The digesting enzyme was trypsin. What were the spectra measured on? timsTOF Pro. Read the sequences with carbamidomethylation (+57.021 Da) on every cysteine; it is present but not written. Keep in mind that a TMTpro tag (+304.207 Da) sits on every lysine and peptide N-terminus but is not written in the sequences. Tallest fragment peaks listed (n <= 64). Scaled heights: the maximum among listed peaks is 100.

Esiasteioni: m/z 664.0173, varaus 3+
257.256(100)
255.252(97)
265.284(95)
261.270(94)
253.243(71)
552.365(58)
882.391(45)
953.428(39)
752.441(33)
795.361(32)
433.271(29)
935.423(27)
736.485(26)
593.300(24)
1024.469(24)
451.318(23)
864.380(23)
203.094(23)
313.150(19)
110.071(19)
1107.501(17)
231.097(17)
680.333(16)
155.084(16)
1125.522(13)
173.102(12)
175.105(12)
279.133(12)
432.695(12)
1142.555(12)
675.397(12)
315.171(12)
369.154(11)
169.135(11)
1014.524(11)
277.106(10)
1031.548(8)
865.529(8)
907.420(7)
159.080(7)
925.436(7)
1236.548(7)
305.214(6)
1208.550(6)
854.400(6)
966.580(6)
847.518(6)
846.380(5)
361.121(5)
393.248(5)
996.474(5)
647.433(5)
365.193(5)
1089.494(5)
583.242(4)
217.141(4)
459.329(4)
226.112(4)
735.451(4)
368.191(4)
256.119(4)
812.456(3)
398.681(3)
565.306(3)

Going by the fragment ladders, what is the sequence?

The neutral mass is 1989.030 Da for the 3+ precursor at m/z 664.0173.

The y series is read from the C-terminus and starts from water plus a proton (19.018):
y1 451.318: +432.300 = K(+304.21)
y2 552.365: +101.047 = T
y4 736.485: +184.120 = a gap that may be A + L/I (this step gives no order)
y5 865.529: +129.044 = E
y6 966.580: +101.051 = T
What is left from the last y ion to MH+: 1023.46 = a gap of unknown composition

From a start of one proton (1.007), the b ions read from the N-terminal end:
b1 433.271: +432.264 = Q with the terminal +304.21
b2 593.300: +160.029 = C(+57.02)
b3 680.333: +87.033 = S
b4 795.361: +115.028 = D
b5 882.391: +87.030 = S
b6 953.428: +71.037 = A
b7 1024.469: +71.041 = A
b8 1125.522: +101.053 = T

Reading, N- to C-terminus: QCSDSAATE{184.120}TK (unresolved stretches are given as masses).

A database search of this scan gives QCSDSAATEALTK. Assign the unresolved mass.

AL accounts for the 184.120 gap (calc. 184.121).
The peptide's calculated mass is 1989.033 Da.

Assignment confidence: 0.99
Fragment assignments: 305.21: intact tag, 433.27: b1, 451.32: y1, 552.37: y2, 565.31: a2, 593.30: b2, 647.43: y3-H2O, 680.33: b3, 736.49: y4, 795.36: b4, 847.52: y5-H2O, 854.40: a5, 864.38: b5-H2O, 865.53: y5, 882.39: b5, 925.44: a6, 935.42: b6-H2O, 953.43: b6, 966.58: y6, 996.47: a7, 1024.47: b7, 1107.50: b8-H2O, 1125.52: b8, 1236.55: b9-H2O